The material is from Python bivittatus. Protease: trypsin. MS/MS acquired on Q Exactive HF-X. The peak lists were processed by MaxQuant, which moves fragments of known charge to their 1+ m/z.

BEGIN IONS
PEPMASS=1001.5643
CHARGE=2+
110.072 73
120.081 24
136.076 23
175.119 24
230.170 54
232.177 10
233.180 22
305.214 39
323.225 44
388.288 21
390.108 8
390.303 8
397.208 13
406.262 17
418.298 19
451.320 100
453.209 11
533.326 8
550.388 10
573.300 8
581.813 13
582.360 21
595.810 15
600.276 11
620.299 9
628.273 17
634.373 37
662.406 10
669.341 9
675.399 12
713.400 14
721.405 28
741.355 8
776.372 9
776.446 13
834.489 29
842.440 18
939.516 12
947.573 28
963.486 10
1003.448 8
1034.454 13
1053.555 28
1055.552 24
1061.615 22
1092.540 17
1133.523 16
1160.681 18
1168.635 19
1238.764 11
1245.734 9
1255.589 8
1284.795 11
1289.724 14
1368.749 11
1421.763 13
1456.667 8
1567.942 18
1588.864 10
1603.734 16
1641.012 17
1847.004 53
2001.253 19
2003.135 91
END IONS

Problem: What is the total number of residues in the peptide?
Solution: 12 residues in total.

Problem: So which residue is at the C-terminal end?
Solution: That is lysine (K).

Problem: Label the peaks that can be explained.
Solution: y1 at 451.32, cleaved tag at 305.21, b3 at 634.37, b5 at 834.49, b4 at 721.41, b6 at 947.57, y6 at 1055.55, b7 at 1061.62, y2 at 582.36, y7 at 1168.64, b8 at 1160.68, y4 at 842.44, b1 at 406.26, y3 at 713.40, b9 at 1289.72, y9 at 1368.75

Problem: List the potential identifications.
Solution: [+304.2071]-TLDSILNVEMMK[+304.2071] (prob. 99%)